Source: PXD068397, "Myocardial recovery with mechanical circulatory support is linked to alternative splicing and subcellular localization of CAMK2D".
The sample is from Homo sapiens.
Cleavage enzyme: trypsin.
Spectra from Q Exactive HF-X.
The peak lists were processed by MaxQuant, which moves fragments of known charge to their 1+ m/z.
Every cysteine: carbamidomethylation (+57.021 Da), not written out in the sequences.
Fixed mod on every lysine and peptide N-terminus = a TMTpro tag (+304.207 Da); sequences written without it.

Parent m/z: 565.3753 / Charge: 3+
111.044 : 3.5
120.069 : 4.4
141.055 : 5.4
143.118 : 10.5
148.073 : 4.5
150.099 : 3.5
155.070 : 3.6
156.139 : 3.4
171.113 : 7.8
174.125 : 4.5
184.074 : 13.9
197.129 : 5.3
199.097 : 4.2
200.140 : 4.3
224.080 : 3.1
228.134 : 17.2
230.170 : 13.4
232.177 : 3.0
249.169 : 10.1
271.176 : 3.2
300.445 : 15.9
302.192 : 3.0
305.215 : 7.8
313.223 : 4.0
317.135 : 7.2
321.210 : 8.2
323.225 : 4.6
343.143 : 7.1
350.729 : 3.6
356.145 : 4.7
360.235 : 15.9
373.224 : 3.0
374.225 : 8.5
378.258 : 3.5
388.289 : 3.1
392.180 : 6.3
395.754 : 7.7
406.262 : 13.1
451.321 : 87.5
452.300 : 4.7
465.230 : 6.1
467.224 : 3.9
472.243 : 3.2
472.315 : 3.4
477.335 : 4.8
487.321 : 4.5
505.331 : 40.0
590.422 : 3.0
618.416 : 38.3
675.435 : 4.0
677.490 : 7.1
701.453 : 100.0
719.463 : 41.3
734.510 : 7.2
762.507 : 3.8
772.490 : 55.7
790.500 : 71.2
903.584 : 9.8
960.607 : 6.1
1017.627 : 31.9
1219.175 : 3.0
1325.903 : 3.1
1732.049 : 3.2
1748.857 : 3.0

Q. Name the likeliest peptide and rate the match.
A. TVLTALGGILK (confidence 0.99)

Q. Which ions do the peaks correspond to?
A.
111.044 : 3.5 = ?
120.069 : 4.4 = ?
141.055 : 5.4 = ?
143.118 : 10.5 = int(LG-CO)
148.073 : 4.5 = ?
150.099 : 3.5 = ?
155.070 : 3.6 = ?
156.139 : 3.4 = ?
171.113 : 7.8 = int(LG)
174.125 : 4.5 = ?
184.074 : 13.9 = ?
197.129 : 5.3 = ?
199.097 : 4.2 = ?
200.140 : 4.3 = ?
224.080 : 3.1 = ?
228.134 : 17.2 = int(LGG)
230.170 : 13.4 = ?
232.177 : 3.0 = ?
249.169 : 10.1 = ?
271.176 : 3.2 = ?
300.445 : 15.9 = ?
302.192 : 3.0 = ?
305.215 : 7.8 = intact tag
313.223 : 4.0 = ?
317.135 : 7.2 = ?
321.210 : 8.2 = ?
323.225 : 4.6 = ?
343.143 : 7.1 = ?
350.729 : 3.6 = ?
356.145 : 4.7 = ?
360.235 : 15.9 = ?
373.224 : 3.0 = ?
374.225 : 8.5 = ?
378.258 : 3.5 = ?
388.289 : 3.1 = ?
392.180 : 6.3 = ?
395.754 : 7.7 = ?
406.262 : 13.1 = b1
451.321 : 87.5 = y1
452.300 : 4.7 = ?
465.230 : 6.1 = ?
467.224 : 3.9 = ?
472.243 : 3.2 = ?
472.315 : 3.4 = ?
477.335 : 4.8 = a2
487.321 : 4.5 = b2-H2O
505.331 : 40.0 = b2
590.422 : 3.0 = a3
618.416 : 38.3 = b3
675.435 : 4.0 = ?
677.490 : 7.1 = y3
701.453 : 100.0 = b4-H2O
719.463 : 41.3 = b4
734.510 : 7.2 = y4
762.507 : 3.8 = a5
772.490 : 55.7 = b5-H2O
790.500 : 71.2 = b5
903.584 : 9.8 = b6
960.607 : 6.1 = b7
1017.627 : 31.9 = b8
1219.175 : 3.0 = ?
1325.903 : 3.1 = ?
1732.049 : 3.2 = ?
1748.857 : 3.0 = ?

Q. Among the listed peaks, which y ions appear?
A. y1, y3 and y4.

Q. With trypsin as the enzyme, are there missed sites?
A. Missed sites: 0.

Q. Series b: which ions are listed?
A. b1, b2, b3, b4, b5, b6, b7 and b8.

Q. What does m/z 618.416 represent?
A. For m/z 618.416, the assignment is b3: the first 3 residues (TVL), charge 1+.